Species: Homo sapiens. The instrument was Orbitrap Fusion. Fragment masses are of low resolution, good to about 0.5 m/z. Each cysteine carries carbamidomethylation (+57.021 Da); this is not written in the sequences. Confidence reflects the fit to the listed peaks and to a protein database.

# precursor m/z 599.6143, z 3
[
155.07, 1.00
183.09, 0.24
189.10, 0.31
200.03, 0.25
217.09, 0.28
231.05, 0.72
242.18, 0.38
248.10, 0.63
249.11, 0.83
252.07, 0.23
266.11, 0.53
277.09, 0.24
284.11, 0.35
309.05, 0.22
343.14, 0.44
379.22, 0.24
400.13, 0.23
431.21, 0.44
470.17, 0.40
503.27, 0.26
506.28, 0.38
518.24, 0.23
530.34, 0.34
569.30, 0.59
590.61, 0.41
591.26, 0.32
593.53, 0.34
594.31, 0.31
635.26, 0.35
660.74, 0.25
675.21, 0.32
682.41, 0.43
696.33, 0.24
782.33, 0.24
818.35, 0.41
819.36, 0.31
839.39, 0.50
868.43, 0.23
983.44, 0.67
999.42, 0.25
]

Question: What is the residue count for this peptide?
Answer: It contains 14 residues.

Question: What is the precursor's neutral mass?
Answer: 1795.821 Da, the result of (m/z minus 1.00728) times 3.

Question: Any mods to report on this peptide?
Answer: Yes, it bears a heavy SILAC label on K4, a heavy SILAC label on K6 and a heavy SILAC label on K14.

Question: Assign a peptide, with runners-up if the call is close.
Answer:
#1 EFEK[Label:13C(6)15N(2)]DK[Label:13C(6)15N(2)]DDDEVFEK[Label:13C(6)15N(2)] - secure

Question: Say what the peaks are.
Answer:
155.07 y(1)
249.11 a(2)
277.09 b(2)
284.11 y(2)
431.21 y(3)
530.34 y(4)
593.53 precursor-H2O^3
696.33 y(11)^2

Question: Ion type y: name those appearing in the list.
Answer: y1, y2, y3, y4 and y11.

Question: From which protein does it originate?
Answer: Eukaryotic translation initiation factor 4 gamma 1 (EIF4G1, Q04637), residues 850 to 863.

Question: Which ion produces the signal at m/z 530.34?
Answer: The peak at m/z 530.34 comes from y(4), that is, the last 4 residues (VFEK), charge 1+.